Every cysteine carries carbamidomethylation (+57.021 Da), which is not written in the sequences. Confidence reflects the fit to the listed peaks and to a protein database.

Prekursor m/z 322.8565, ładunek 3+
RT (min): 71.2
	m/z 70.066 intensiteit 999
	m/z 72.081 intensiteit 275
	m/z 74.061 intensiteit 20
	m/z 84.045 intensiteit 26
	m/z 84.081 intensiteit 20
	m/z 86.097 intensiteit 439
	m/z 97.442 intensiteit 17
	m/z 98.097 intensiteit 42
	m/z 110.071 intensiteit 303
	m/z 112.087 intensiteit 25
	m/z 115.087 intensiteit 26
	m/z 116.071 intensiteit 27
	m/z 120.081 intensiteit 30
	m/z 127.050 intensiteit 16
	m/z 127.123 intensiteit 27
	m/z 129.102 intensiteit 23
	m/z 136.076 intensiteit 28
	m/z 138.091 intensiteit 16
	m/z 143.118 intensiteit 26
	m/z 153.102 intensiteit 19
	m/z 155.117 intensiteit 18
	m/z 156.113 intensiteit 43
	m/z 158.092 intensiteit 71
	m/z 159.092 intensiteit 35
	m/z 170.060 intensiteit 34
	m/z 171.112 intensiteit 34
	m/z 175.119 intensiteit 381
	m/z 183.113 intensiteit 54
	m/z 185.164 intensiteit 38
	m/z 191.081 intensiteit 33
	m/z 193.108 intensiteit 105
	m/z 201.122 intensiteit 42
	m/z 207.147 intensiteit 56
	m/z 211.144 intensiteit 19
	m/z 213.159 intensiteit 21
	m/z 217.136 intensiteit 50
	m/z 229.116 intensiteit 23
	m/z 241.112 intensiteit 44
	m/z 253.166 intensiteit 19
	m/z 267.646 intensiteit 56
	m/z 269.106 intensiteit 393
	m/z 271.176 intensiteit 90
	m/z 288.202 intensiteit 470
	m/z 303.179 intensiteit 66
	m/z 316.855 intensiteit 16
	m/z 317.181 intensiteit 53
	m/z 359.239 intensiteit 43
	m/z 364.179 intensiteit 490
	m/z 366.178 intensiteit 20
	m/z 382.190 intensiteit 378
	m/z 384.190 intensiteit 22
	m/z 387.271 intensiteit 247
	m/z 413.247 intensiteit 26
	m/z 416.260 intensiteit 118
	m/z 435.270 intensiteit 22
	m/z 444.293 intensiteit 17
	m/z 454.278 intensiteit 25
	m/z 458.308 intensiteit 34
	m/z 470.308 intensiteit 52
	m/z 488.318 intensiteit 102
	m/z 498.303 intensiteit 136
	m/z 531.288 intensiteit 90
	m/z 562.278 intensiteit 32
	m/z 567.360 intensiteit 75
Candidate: HMLPTVLR
ID confidence: confident, 99%
Explained intensity: 78% | Bonds covered: 6 of 7 | Protein match: Serine/threonine-protein phosphatase 2A 65 kDa regulatory subunit A alpha isoform (Ppp2r1a, Q76MZ3) | Position in protein: 520-527 | Observed mass: 965.548 Da | Order not fixed by the main ion series: H1-M2
Assignments:
	m/z 70.066 intensiteit 999 <imm P>
	m/z 72.081 intensiteit 275 <imm V>
	m/z 74.061 intensiteit 20 <imm T>
	m/z 84.045 intensiteit 26 <?>
	m/z 84.081 intensiteit 20 <?>
	m/z 86.097 intensiteit 439 <imm L/I>
	m/z 97.442 intensiteit 17 <?>
	m/z 98.097 intensiteit 42 <?>
	m/z 110.071 intensiteit 303 <imm H>
	m/z 112.087 intensiteit 25 <imm R-NH3>
	m/z 115.087 intensiteit 26 <?>
	m/z 116.071 intensiteit 27 <?>
	m/z 120.081 intensiteit 30 <?>
	m/z 127.050 intensiteit 16 <?>
	m/z 127.123 intensiteit 27 <?>
	m/z 129.102 intensiteit 23 <?>
	m/z 136.076 intensiteit 28 <?>
	m/z 138.091 intensiteit 16 <?>
	m/z 143.118 intensiteit 26 <?>
	m/z 153.102 intensiteit 19 <?>
	m/z 155.117 intensiteit 18 <?>
	m/z 156.113 intensiteit 43 <?>
	m/z 158.092 intensiteit 71 <y1-NH3>
	m/z 159.092 intensiteit 35 <?>
	m/z 170.060 intensiteit 34 <?>
	m/z 171.112 intensiteit 34 <?>
	m/z 175.119 intensiteit 381 <y1>
	m/z 183.113 intensiteit 54 <int. TV-H2O>
	m/z 185.164 intensiteit 38 <int. VL-CO>
	m/z 191.081 intensiteit 33 <?>
	m/z 193.108 intensiteit 105 <?>
	m/z 201.122 intensiteit 42 <int. TV>
	m/z 207.147 intensiteit 56 <?>
	m/z 211.144 intensiteit 19 <int. LP>
	m/z 213.159 intensiteit 21 <int. VL>
	m/z 217.136 intensiteit 50 <?>
	m/z 229.116 intensiteit 23 <?>
	m/z 241.112 intensiteit 44 <a2>
	m/z 253.166 intensiteit 19 <?>
	m/z 267.646 intensiteit 56 <?>
	m/z 269.106 intensiteit 393 <b2>
	m/z 271.176 intensiteit 90 <y2-NH3>
	m/z 288.202 intensiteit 470 <y2>
	m/z 303.179 intensiteit 66 <?>
	m/z 316.855 intensiteit 16 <prec-H2O^3>
	m/z 317.181 intensiteit 53 <prec-NH3^3>
	m/z 359.239 intensiteit 43 <?>
	m/z 364.179 intensiteit 490 <b3-H2O>
	m/z 366.178 intensiteit 20 <?>
	m/z 382.190 intensiteit 378 <b3>
	m/z 384.190 intensiteit 22 <?>
	m/z 387.271 intensiteit 247 <y3>
	m/z 413.247 intensiteit 26 <?>
	m/z 416.260 intensiteit 118 <?>
	m/z 435.270 intensiteit 22 <?>
	m/z 444.293 intensiteit 17 <?>
	m/z 454.278 intensiteit 25 <?>
	m/z 458.308 intensiteit 34 <?>
	m/z 470.308 intensiteit 52 <y4-H2O>
	m/z 488.318 intensiteit 102 <y4>
	m/z 498.303 intensiteit 136 <?>
	m/z 531.288 intensiteit 90 <?>
	m/z 562.278 intensiteit 32 <b5-H2O>
	m/z 567.360 intensiteit 75 <y5-H2O>

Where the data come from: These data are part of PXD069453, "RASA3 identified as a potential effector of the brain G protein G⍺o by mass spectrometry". organism=Mus musculus. The study asks whether activated Gαo directly binds effector proteins in the brain. Gαo complexes were immunopurified from mouse brain lysates pretreated with GDP or GTPγS, with control IgG immunoprecipitations as negative controls, in triplicate, and analysed by LC-MS/MS to find proteins enriched with active Gαo. Conditions of this sample: material: whole brain lysate immunoprecipitate; treatment: control IgG IP; extract: gel plug in-gel tryptic digest. The digestion used trypsin. Acquired on Q Exactive Plus with HCD.